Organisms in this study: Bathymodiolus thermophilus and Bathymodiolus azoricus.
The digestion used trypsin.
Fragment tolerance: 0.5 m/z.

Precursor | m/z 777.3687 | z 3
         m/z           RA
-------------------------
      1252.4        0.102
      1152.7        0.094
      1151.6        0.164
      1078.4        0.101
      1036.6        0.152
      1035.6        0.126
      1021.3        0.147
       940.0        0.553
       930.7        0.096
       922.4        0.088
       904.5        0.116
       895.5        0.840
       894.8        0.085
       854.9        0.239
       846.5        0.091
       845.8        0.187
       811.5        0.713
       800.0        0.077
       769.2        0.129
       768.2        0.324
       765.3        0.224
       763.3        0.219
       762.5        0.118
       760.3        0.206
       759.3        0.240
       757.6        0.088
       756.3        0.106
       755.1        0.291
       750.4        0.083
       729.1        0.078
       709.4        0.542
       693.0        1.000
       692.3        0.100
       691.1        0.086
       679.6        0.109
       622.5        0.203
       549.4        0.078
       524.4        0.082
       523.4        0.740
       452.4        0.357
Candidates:
* VM(ox)LDAYDADEIQQLSVAYNR (probable)
PTMs: oxidation on M2 | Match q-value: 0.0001 | Measured neutral mass: 2329.084 Da | Order not shown by the fragments: V1-A8, D9-Q12, L14-S15, Y18-R20
Annotation:
895.5,b8+
523.4,y4+
811.5,y14++ or b14++
940.0,b17++
709.4,y6+ or b6+
452.4,y3+
755.1,b13++
854.9,b15++
622.5,y5+
904.5,b16++
691.1,b12++
524.4,y4+ 13C